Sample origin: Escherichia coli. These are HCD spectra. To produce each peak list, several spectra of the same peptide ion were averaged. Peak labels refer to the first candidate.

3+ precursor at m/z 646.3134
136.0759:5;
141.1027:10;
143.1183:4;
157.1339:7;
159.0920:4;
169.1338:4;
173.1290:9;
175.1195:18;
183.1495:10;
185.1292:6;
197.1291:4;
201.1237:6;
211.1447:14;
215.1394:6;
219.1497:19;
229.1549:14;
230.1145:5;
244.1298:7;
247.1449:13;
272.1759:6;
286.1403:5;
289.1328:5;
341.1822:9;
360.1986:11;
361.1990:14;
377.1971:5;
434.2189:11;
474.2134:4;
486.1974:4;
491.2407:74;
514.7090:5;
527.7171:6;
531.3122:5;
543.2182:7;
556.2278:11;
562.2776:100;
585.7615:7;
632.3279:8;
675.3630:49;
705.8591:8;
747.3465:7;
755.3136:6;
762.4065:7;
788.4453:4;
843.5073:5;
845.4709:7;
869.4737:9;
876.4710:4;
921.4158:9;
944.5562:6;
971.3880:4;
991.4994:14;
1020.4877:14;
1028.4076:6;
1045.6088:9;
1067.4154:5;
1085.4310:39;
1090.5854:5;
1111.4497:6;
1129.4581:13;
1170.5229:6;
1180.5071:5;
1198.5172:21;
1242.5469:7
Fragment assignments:
175.1195 y1 +R
377.1971 y3 +AM
434.2189 y4 +G
491.2407 y5 +G
562.2776 y6 +A
675.3630 y7 +I
788.4453 y8 +I
845.4709 y9 +G
247.1449 b2 +VF
289.1328 y2-NH3
474.2134 y5-NH3
219.1497 a2
157.1339 internal-IA-CO
185.1292 internal-IA
Peptide: VFMQPASE[Carboxy]GTGIIAGGAMR (prob. 99%)
Modifications: carboxylation on E8 | Calculated mass: 1935.9183 Da | Share of listed intensity explained: 44% | Cleavages seen: 9 of 18 | Organism: Escherichia coli